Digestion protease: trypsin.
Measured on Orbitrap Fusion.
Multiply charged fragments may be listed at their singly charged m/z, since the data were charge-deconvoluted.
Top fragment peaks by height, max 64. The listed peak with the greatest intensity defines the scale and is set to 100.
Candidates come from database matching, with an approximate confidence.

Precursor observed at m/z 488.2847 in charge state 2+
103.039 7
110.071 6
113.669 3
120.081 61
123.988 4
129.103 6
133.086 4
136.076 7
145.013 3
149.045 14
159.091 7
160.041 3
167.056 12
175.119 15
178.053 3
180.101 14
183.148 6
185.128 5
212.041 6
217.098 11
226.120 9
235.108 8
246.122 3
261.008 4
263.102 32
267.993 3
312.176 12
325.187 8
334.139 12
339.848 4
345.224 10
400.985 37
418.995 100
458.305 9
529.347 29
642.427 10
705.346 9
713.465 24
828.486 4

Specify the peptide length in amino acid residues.
It has 9 residues.

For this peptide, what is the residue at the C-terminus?
It is arginine (R).

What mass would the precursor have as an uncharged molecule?
974.555 Da, which is the difference m/z − 1.00728 multiplied by 2.

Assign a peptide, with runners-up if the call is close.
FDALAIGLR (confidence 99%)

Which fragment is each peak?
175.119 [y1]; 345.224 [y3]; 458.305 [y4]; 529.347 [y5]; 642.427 [y6]; 713.465 [y7]; 828.486 [y8]; 263.102 [b2]; 334.139 [b3]; 235.108 [a2]; 185.128 [internal AL]; 120.081 [Imm-F]

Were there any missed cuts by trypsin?
Missed cleavages: none.

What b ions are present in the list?
b2 and b3.

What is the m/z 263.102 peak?
The identity of the m/z 263.102 peak is b2: the first 2 residues (FD), charge 1+.

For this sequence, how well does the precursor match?
Against the calculated m/z of 488.2847, the error is -0.1 ppm.